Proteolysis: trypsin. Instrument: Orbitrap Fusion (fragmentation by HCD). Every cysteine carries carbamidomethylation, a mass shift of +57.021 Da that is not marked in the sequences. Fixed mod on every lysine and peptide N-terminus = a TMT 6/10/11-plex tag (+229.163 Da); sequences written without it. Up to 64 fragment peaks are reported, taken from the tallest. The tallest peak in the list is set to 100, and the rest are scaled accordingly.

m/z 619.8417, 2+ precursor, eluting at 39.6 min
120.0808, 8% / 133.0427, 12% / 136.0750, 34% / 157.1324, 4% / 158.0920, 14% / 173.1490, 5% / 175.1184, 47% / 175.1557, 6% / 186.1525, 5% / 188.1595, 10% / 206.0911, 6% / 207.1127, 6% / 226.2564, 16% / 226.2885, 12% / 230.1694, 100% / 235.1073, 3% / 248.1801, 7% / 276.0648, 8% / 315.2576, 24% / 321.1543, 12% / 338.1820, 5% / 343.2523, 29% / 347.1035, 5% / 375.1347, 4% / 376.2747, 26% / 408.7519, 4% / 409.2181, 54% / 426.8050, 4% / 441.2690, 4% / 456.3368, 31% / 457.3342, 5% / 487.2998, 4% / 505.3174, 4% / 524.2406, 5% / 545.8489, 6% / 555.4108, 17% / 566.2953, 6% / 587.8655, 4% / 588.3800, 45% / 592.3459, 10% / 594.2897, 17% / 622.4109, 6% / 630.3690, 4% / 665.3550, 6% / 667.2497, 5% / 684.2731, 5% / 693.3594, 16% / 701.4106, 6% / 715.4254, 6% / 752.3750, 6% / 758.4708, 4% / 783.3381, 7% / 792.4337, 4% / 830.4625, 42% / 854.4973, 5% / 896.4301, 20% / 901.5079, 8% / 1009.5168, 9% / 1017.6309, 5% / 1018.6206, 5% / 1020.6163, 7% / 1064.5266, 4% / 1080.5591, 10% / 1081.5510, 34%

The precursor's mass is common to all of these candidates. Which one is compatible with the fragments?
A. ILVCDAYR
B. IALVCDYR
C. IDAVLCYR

A = ILVCDAYR.

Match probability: 99%
Explained peaks: 175.12 = y1, 338.18 = y2, 409.22 = y3, 524.24 = y4, 684.27 = y5, 783.34 = y6, 896.43 = y7, 343.25 = b1, 456.34 = b2, 555.41 = b3, 715.43 = b4, 830.46 = b5, 901.51 = b6, 158.09 = y1-NH3, 321.15 = y2-NH3, 667.25 = y5-NH3, 315.26 = a1, 207.11 = internal AY-CO, 235.11 = internal AY, 276.06 = internal CD, 347.10 = internal CDA, 375.13 = internal VCD, 133.04 = C(cam) immonium, 136.08 = Y immonium, 230.17 = whole tag